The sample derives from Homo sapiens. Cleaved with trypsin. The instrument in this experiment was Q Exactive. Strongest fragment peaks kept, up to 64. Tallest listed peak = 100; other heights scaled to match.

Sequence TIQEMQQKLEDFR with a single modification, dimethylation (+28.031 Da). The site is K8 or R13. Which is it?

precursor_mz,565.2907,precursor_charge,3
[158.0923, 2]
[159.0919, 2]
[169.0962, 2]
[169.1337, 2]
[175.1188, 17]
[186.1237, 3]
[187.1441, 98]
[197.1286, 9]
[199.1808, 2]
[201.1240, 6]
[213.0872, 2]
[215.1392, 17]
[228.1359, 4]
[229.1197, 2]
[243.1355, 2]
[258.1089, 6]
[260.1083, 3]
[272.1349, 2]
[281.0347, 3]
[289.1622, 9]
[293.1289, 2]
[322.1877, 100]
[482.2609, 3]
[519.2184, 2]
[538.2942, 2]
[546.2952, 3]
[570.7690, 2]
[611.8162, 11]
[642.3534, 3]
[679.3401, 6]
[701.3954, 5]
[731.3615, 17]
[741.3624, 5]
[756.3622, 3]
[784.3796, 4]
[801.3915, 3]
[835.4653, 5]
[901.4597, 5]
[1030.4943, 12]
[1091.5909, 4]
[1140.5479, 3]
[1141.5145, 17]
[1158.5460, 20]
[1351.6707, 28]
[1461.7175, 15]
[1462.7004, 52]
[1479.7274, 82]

y(1) at 175.1188, y(2) at 322.1877 and y(5) at 679.3401: consistent with K8, not with R13. The site is K8, and the peptide is written TIQEMQQK(+28.03)LEDFR.

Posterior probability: 90%
Ion assignments: {"y(1)": 175.12, "y(2)": 322.19, "y(5)": 679.34, "y(6)": 835.47, "y(8)": 1091.59, "y(8)²⁺": 546.30, "y(9)²⁺": 611.82, "y(10)": 1351.67, "y(11)": 1479.73, "b(2)": 215.14, "y(1)-NH3": 158.09, "y(11)-H2O": 1461.72, "y(11)-NH3": 1462.70, "y(11)-H2O²⁺": 731.36, "b(2)-H2O": 197.13, "a(2)": 187.14, "int LE": 243.14, "int QE": 258.11, "int MQ": 260.11}